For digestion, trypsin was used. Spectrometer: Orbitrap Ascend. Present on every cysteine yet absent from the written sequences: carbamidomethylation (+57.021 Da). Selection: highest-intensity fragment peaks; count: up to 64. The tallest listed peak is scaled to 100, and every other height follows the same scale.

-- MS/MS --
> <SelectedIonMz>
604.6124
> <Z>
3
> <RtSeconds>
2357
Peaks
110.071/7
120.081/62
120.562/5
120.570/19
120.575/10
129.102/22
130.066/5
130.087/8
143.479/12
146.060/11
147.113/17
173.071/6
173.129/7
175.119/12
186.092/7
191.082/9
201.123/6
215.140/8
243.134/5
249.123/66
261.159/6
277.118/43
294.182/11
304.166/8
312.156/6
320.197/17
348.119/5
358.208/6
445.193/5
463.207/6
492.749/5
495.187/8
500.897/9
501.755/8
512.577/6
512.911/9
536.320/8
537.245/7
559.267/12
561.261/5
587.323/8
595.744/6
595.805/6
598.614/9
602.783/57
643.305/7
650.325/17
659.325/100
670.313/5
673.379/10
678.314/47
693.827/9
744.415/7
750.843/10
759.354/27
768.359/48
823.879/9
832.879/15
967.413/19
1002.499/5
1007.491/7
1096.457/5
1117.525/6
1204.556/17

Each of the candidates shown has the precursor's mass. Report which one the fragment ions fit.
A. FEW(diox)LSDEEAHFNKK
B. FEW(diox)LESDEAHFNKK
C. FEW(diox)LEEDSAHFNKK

Chosen: A (FEW(diox)LSDEEAHFNKK). How many b and y ions does each candidate match? 15 for A, 11 for B and 11 for C.

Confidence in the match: 90%
Peaks accounted for: {"659.325": "y11²⁺", "249.123": "a2", "120.081": "imm(F)", "602.783": "y10²⁺", "768.359": "y12²⁺", "277.118": "b2", "759.354": "y12-H2O²⁺", "129.102": "y1-H2O", "650.325": "y11-H2O²⁺", "1204.556": "y10", "147.113": "y1", "832.879": "y13²⁺", "559.267": "y9²⁺", "673.379": "y5", "598.614": "parent-H2O³⁺", "823.879": "y13-H2O²⁺", "512.911": "y12³⁺+i", "501.755": "y8²⁺", "536.320": "y4", "495.187": "b3", "130.087": "y1-NH3", "173.129": "int(LS-CO)", "744.415": "y6", "110.071": "imm(H)", "512.577": "y12³⁺", "201.123": "int(LS)", "1117.525": "y9", "445.193": "int(LSDE)", "348.119": "int(EW(diox))", "492.749": "y8-H2O²⁺", "1002.499": "y8"}